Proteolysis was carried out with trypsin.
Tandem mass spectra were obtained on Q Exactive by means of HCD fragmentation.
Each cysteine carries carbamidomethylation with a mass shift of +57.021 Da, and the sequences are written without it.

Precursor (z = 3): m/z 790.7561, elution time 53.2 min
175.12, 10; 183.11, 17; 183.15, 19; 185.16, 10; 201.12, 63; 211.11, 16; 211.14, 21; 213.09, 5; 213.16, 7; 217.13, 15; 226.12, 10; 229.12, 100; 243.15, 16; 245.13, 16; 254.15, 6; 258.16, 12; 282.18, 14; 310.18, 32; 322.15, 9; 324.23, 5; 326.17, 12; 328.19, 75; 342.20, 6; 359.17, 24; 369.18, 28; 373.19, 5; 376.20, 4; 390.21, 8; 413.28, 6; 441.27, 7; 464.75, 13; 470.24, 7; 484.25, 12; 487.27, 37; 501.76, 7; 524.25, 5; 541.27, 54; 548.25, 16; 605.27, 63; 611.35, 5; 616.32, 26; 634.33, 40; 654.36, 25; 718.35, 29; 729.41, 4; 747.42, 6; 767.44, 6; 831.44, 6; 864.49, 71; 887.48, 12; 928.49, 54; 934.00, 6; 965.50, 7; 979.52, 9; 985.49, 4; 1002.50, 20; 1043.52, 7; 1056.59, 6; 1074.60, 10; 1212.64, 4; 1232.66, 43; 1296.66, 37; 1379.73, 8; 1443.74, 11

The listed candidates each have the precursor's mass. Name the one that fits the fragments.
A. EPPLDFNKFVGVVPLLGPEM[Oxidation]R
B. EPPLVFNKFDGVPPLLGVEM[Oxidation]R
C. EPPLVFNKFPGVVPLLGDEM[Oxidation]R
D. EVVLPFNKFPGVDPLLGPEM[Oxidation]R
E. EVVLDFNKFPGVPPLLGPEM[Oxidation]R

EVVLPFNKFPGVDPLLGPEM[Oxidation]R (D). Counting the matched b and y ions gives 8 for A, 2 for B, 2 for C, 16 for D and 12 for E.

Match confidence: very strong
Fragment annotation: y1 +R 175.12, y2 +M[Oxidation] 322.15, y4 +PE 548.25, y5 +G 605.27, y6 +L 718.35, y7 +L 831.44, y8 +P 928.49, y8++ 464.75, y9 +D 1043.52, y12 +PGV 1296.66, y13 +F 1443.74, y17++ 965.50, b2 +EV 229.12, b3 +V 328.19, b4 +L 441.27, b9 1074.60, y2-CH4SO 258.16, y4-CH4SO 484.25, y5-CH4SO 541.27, y6-CH4SO 654.36, y7-CH4SO 767.44, y8-CH4SO 864.49, y9-CH4SO 979.52, y12-CH4SO 1232.66, y13-CH4SO 1379.73, b2-H2O 211.11, b3-H2O 310.18, b9-H2O 1056.59, a2 201.12, a4 413.28, int LP-CO 183.15, int VL-CO 185.16, int LP 211.14, int DP 213.09, int VL 213.16, int PF-CO 217.13, int NK 243.15, int PF 245.13, int PGV 254.15, int PLL 324.23, int DPL 326.17, int PFN 359.17, int PGVD 369.18, int FNK 390.21, int PFNK 487.27, int PFNKF 634.33